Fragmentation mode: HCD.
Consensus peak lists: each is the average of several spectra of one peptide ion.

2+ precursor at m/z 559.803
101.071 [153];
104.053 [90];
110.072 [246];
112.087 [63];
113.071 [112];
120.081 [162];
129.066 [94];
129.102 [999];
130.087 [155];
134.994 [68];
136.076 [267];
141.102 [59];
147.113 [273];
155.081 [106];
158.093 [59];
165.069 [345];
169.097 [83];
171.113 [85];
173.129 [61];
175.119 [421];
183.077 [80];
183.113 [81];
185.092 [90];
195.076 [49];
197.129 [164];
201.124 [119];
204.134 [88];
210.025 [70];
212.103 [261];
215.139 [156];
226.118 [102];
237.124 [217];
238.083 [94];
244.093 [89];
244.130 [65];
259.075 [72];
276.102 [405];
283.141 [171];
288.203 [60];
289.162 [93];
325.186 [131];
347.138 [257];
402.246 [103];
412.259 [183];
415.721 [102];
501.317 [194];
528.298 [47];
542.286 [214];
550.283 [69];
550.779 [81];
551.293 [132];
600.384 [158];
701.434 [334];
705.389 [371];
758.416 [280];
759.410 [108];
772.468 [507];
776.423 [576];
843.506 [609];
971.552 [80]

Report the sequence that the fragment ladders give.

Precursor m/z 559.803 at 2+ works out to 1117.591 Da neutral mass.

y-ion series, C-terminus onward, starting at 19.018 (water plus a proton):
y1 175.119: +156.101 = R
y2 289.162: +114.043 = N
y3 402.246: +113.084 = L/I
y4 501.317: +99.071 = V
y5 600.384: +99.067 = V
y6 701.434: +101.050 = T
y7 772.468: +71.034 = A
y8 843.506: +71.038 = A
Spacing between the final y ion and MH+: 275.09 = maybe M(+15.99) + Q; order not shown

b series, read from the N-terminus, starting from a proton (1.007):
b2 276.102: +275.095 = maybe M(+15.99) + Q; order not shown
b3 347.138: +71.036 = A

These steps get as far as <275.095>AATVVLNR, leaving the gaps open. I and L are not distinguished.

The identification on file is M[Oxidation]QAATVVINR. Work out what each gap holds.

M[Oxidation]Q accounts for the 275.095 gap (calc. 275.094).
Whole peptide: calculated 1117.591 Da, measured 1117.591.

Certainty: secure, 99%
Matched peaks: immonium Q (101.071), immonium M (104.053), immonium R-NH3 (112.087), y1-NH3 (158.093), y1 (175.119), b2-CH4SO (212.103), internal AAT-H2O (226.118), internal AAT (244.130), b2-NH3 (259.075), b2 (276.102), b3-CH4SO (283.141), y2 (289.162), b3 (347.138), y3 (402.246), y4 (501.317), parent-NH3++ (551.293), y5 (600.384), y6 (701.434), y7 (772.468), y8 (843.506)